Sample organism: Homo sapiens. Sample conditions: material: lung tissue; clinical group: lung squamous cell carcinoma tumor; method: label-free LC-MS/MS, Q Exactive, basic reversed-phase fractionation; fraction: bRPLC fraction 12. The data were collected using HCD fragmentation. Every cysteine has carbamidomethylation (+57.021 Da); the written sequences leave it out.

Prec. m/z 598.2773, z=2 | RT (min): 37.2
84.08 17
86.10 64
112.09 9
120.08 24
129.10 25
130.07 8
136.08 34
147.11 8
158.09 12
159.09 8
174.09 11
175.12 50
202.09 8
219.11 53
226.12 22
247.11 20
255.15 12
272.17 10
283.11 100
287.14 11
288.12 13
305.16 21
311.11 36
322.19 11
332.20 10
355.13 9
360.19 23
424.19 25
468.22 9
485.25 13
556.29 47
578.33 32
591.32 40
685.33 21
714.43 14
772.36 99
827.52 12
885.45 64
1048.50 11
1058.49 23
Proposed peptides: {"M[Oxidation]YLSEAYFR": "very high"}
Mods: oxidation on M1 | Calculated mass: 1194.5379 Da | Intensity explained: 68% | Cleavages seen: 8 of 8 | Taxon: Homo sapiens | Neutral mass: 1194.540 Da | Order taken from the database: none
What each peak is:
283.11,a2
772.36,y6
885.45,y7
86.10,imm(L/I)
175.12,y1
556.29,y4
311.11,b2
136.08,imm(Y)
424.19,b3
120.08,imm(F)
360.19,b3-CH4SO
305.16,y2-NH3
685.33,y5
247.11,b2-CH4SO
485.25,y3
288.12,int(SEA)
158.09,y1-NH3
1048.50,y8
322.19,y2
112.09,imm(R-NH3)
468.22,y3-NH3